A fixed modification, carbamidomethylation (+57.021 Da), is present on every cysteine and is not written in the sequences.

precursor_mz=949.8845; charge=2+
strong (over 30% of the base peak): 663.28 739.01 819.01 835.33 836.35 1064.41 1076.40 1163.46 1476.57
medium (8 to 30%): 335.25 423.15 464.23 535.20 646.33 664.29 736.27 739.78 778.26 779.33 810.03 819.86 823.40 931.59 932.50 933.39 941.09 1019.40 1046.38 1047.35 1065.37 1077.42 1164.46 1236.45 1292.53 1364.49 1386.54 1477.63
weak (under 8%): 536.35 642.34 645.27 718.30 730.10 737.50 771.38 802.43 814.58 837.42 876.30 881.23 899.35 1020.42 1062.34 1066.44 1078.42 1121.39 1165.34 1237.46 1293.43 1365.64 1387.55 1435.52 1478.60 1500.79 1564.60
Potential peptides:
1) FDCPSESGALGDQAECR: 99%
PTMs: only the fixed ones; Theoretical neutral mass: 1897.7571 Da; Explained intensity: 81%; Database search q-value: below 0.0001
Identified fragments:
819.01	y15(2+)
835.33	y7
739.01	y14(2+)
1163.46	y11
836.35	y7 iso1
663.28	y5
1476.57	y14
1064.41	b10
1076.40	y10
1164.46	y11 iso1
1477.63	y14 iso1
1065.37	b10 iso1
1077.42	y10 iso1
941.09	parent-H2O(2+)
778.26	y6
423.15	b3
1019.40	y9
736.27	b6
1046.38	b10-H2O
810.03	y15-H2O(2+)
664.29	y5 iso1
335.25	y2
1047.35	b10-H2O iso1
535.20	y4
1236.45	b12
1364.49	b13
823.40	b7
464.23	y3
1292.53	y12
779.33	y6 iso1
645.27	y5-H2O
1237.46	b12 iso1
1564.60	b15
1121.39	b11
1293.43	y12 iso1
1435.52	b14
718.30	b6-H2O
876.30	y16(2+)
1020.42	y9 iso1
1365.64	b13 iso1

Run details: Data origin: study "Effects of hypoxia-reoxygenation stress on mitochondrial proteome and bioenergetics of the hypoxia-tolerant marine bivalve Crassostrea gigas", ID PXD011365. This sample is of Magallana gigas origin. Peptides were produced with trypsin as the protease. The fragment scans are low resolution (about ±0.5 m/z).